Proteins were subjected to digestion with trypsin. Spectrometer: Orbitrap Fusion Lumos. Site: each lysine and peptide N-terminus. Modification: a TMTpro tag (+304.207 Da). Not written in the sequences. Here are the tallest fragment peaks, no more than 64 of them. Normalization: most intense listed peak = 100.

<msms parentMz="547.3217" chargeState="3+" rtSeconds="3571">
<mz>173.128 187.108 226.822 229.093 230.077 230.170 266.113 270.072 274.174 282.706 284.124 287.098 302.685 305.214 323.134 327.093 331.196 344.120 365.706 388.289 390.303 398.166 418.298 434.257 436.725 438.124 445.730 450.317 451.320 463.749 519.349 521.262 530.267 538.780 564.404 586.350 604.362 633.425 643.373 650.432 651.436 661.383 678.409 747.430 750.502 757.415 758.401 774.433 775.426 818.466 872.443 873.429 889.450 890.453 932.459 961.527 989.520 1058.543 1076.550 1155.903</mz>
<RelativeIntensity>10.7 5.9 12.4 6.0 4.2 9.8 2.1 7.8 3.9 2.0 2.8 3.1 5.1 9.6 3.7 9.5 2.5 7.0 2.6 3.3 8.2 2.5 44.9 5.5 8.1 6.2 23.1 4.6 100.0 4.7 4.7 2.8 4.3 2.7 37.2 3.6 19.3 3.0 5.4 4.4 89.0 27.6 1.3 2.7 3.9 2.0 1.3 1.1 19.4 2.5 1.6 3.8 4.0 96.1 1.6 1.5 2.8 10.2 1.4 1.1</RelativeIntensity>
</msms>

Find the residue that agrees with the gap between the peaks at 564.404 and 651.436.
Difference 87.032, in line with serine (S) (residue mass 87.032).

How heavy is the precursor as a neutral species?
Using (m/z − 1.00728) × 3, the mass is 1638.943 Da.

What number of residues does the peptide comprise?
Residues: 10.

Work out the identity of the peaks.
451.32: y1 +K
564.40: y2 +L
282.71: y2(2+)
651.44: y3 +S
750.50: y4 +V
418.30: b1 +L
604.36: b3 +EG
661.38: b4 +G
775.43: b5 +N
890.45: b6 +D
989.52: b7 +V
1076.55: b8 +S
633.43: y3-H2O
586.35: b3-H2O
643.37: b4-H2O
757.42: b5-H2O
758.40: b5-NH3
872.44: b6-H2O
873.43: b6-NH3
1058.54: b8-H2O
390.30: a1
519.35: a2
747.43: a5
961.53: a7
187.11: VS internal
229.09: GGN internal
230.08: ND internal
287.10: GND internal
344.12: GGND internal
305.21: tag ion

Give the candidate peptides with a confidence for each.
LEGGNDVSLK
Est. probability: 0.99
Competing matches: none

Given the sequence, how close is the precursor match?
Calculated m/z 547.3219 implies an error of -0.3 ppm.